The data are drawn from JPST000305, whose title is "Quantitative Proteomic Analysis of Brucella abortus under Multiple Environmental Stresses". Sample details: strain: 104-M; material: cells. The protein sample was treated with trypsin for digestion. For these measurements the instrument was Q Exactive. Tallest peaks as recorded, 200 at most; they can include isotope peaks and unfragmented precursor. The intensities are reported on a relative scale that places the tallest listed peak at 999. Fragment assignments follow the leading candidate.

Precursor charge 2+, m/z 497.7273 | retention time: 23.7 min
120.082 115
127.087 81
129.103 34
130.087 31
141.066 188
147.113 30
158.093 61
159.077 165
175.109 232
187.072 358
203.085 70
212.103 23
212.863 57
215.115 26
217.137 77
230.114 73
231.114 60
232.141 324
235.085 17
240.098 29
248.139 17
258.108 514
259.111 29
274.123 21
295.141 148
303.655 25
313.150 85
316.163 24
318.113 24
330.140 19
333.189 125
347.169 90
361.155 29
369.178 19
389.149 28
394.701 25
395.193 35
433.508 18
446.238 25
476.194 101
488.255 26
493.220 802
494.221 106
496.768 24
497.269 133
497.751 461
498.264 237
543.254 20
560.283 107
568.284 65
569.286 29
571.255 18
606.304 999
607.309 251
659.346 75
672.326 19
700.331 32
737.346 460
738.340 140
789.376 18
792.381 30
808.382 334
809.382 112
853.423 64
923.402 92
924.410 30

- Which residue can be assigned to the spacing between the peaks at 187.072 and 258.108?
  Between the peaks lies a gap of 71.036, matching alanine (A), for which the residue mass is 71.037.

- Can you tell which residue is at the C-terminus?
  That is arginine (R).

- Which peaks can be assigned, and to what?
    232.141 y2 +GR
  333.189 y3 +T
  493.220 y4 +C[Carbamidomethyl]
  606.304 y5 +I
  303.655 y5(2+)
  737.346 y6 +M
  369.178 y6(2+)
  808.382 y7 +A
  923.402 y8 +D
  187.072 b2 +AD
  258.108 b3 +A
  389.149 b4 +M
  158.093 y1-17
  215.115 y2-17
  316.163 y3-17
  476.194 y4-17
  295.141 y5-17(2+)
  240.098 b3-18
  159.077 a2
  230.114 a3
  361.155 a4
  203.085 internal AM
  274.123 internal IC[Carbamidomethyl]
  318.113 internal DAM
  259.111 b3 isotope
  494.221 y4 isotope
  607.309 y5 isotope
  809.382 y7 isotope
  924.410 y8 isotope

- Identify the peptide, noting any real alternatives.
  ADAMIC[Carbamidomethyl]TGR, probability 0.99

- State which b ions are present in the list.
  b2, b3 and b4.